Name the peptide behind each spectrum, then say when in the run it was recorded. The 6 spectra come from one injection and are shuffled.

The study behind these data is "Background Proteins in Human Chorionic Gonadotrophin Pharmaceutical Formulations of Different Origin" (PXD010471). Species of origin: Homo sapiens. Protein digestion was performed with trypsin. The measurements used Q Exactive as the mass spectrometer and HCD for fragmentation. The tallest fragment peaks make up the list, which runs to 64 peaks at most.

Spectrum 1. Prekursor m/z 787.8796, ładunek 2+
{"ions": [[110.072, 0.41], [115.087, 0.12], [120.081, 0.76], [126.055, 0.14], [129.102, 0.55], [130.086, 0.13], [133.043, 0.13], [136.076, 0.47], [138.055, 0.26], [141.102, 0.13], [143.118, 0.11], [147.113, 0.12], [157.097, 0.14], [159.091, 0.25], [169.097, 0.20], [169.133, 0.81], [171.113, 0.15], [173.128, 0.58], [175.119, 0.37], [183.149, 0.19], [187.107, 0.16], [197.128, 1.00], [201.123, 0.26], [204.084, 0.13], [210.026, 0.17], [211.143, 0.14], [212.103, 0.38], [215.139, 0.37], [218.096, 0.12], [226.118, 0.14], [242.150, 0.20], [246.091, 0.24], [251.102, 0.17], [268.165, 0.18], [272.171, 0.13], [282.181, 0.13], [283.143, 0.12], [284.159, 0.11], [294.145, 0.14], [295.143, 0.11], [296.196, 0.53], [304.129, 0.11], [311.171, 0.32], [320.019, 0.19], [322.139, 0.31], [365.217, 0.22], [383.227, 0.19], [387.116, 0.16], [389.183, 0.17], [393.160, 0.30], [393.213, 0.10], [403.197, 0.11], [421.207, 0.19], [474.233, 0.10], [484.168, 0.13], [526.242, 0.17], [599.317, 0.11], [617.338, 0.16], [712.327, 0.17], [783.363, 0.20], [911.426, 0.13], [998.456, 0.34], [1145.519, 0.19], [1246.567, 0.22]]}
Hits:
- SLQTFSQAWFTCR - very high
Peak assignments:
175.119	y1
526.242	y4
712.327	y5
783.363	y6
911.426	y7
998.456	y8
1145.519	y9
1246.567	y10
201.123	b2
311.171	b3-H2O
173.128	a2
120.081	imm(F)
159.091	imm(W)
RT (min): 33.6

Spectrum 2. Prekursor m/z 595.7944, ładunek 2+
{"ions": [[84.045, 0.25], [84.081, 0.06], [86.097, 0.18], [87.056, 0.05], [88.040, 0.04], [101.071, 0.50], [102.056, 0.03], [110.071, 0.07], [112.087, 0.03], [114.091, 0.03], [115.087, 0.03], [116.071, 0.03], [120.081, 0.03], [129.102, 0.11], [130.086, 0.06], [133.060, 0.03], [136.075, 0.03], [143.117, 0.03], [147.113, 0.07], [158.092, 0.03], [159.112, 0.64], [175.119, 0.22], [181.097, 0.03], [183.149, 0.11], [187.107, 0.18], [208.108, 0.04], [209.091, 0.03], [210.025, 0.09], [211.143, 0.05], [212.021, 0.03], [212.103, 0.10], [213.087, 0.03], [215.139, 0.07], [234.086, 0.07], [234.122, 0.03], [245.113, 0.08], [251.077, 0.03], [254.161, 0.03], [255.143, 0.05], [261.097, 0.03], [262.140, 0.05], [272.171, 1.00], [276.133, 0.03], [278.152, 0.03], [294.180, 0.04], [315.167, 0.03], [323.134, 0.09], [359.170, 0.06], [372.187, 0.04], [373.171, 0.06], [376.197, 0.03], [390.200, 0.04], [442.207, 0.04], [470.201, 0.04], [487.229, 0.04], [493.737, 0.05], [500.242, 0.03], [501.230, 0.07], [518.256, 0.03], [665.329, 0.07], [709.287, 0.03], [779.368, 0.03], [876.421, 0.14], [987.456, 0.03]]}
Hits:
- SVQPNFQQDK - very high
Peak assignments:
147.113	y1
262.140	y2
390.200	y3
518.256	y4
665.329	y5
779.368	y6
876.421	y7
187.107	b2
315.167	b3
129.102	y1-H2O
130.086	y1-NH3
245.113	y2-NH3
372.187	y3-H2O
373.171	y3-NH3
500.242	y4-H2O
501.230	y4-NH3
987.456	y8-NH3
493.737	y8-H2O++
159.112	a2
359.170	internal PNF
487.229	internal QPNF
84.045	imm(Q-NH3)
84.081	imm(K-NH3)
87.056	imm(N)
88.040	imm(D)
101.071	imm(Q)
120.081	imm(F)
RT (min): 10.3

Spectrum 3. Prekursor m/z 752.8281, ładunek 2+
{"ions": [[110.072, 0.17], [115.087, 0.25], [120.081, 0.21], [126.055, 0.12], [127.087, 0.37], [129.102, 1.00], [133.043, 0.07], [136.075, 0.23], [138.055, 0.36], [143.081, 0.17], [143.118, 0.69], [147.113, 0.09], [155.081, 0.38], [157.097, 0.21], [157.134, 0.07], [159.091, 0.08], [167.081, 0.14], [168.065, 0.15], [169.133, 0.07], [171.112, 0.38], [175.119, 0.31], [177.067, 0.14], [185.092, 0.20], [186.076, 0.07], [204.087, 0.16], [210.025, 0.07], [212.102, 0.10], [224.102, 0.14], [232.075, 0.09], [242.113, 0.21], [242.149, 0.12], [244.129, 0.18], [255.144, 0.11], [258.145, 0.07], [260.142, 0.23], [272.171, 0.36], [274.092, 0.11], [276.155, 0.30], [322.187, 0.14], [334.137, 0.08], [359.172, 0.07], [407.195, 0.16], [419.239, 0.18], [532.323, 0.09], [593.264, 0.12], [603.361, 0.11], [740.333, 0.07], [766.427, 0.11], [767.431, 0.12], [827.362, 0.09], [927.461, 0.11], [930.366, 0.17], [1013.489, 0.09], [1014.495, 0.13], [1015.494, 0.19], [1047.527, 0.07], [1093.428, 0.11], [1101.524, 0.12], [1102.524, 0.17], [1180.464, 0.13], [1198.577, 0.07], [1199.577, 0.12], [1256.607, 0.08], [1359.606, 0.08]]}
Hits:
- GLGPSYCSFGEMKE - very high
Peak assignments:
276.155	y2
407.195	y3
593.264	y5
740.333	y6
827.362	y7
930.366	y8
1093.428	y9
1180.464	y10
171.112	b2
258.145	y2-H2O
143.118	a2
224.102	internal GPS-H2O
242.113	internal GPS
334.137	internal FGE
120.081	imm(F)
136.075	imm(Y)
RT (min): 24.1

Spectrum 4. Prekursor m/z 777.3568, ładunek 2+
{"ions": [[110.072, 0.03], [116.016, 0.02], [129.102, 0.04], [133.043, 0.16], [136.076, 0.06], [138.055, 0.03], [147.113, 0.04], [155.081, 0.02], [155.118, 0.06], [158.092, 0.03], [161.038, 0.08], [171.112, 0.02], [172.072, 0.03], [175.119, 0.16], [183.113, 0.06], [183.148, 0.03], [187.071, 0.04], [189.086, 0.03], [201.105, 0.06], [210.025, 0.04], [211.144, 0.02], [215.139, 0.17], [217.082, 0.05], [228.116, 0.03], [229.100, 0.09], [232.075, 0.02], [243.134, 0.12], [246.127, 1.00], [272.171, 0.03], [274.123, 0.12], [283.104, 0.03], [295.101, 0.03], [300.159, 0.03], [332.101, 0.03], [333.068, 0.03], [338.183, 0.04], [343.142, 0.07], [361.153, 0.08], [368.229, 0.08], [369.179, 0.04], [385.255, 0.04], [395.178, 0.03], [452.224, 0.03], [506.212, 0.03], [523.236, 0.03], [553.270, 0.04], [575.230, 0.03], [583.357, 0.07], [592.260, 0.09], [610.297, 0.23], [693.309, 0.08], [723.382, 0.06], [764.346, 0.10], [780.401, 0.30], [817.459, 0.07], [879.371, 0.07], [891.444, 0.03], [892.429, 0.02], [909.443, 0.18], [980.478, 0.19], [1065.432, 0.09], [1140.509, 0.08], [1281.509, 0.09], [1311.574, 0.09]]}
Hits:
- LEGNC(+57.02)AEGLGTNYR - very high
Peak assignments:
175.119	y1
338.183	y2
452.224	y3
553.270	y4
610.297	y5
723.382	y6
780.401	y7
909.443	y8
980.478	y9
1140.509	y10
1311.574	y12
243.134	b2
300.159	b3
158.092	y1-NH3
215.139	a2
332.101	internal GNC(+57.02)
133.043	imm(C(cam))
136.076	imm(Y)
RT (min): 13.5

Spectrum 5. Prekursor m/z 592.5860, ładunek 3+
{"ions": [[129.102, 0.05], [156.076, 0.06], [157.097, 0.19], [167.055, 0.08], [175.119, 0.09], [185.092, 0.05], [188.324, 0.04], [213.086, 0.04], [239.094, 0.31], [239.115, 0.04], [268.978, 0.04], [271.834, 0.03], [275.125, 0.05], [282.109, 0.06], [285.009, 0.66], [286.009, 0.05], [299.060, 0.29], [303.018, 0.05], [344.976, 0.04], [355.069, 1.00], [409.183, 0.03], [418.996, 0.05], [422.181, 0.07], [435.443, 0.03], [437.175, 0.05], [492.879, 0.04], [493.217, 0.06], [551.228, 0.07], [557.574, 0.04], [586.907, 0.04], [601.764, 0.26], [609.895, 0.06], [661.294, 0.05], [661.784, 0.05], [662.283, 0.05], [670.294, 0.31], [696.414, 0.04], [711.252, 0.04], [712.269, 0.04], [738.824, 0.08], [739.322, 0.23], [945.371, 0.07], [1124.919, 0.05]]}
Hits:
- SPDHHTRPHC(+57.02)ESC(+57.02)R - very high
Peak assignments:
175.119	y1
422.181	y3
551.228	y4
711.252	y5
945.371	y7
601.764	y9++
670.294	y10++
738.824	y11++
185.092	b2
437.175	b4
661.294	y10-H2O++
661.784	y10-NH3++
282.109	b3-H2O
157.097	a2
409.183	a4
586.907	precursor-NH3+++
662.283	y10-NH3++ iso1
RT (min): 5.0

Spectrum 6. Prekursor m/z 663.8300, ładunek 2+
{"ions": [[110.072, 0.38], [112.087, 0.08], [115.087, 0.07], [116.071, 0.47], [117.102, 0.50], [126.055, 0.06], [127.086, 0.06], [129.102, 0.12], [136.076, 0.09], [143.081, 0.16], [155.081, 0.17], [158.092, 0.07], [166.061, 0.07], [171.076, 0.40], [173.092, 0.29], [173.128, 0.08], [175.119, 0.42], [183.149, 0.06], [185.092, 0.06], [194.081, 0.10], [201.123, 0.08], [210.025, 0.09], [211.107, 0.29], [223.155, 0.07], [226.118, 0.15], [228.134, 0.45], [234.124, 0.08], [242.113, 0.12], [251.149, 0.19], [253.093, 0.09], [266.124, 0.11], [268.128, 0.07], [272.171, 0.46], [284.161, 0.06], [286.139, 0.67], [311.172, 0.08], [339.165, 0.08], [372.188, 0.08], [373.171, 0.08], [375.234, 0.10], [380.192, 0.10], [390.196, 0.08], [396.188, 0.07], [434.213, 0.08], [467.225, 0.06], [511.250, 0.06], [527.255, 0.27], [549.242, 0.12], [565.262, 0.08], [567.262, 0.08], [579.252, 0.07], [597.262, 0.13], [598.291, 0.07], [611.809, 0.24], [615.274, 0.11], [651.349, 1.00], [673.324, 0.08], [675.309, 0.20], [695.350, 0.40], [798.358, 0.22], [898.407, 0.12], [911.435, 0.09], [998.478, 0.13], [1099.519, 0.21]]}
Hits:
- VQTSLCPAHQDK - very high
Peak assignments:
390.196	y3
527.255	y4
598.291	y5
695.350	y6
798.358	y7
911.435	y8
998.478	y9
1099.519	y10
228.134	b2
129.102	y1-H2O
372.188	y3-H2O
373.171	y3-NH3
339.165	y6-H2O++
211.107	b2-NH3
311.172	b3-H2O
615.274	b6-NH3
434.213	internal PAHQ
549.242	internal PAHQD
110.072	imm(H)
RT (min): 10.3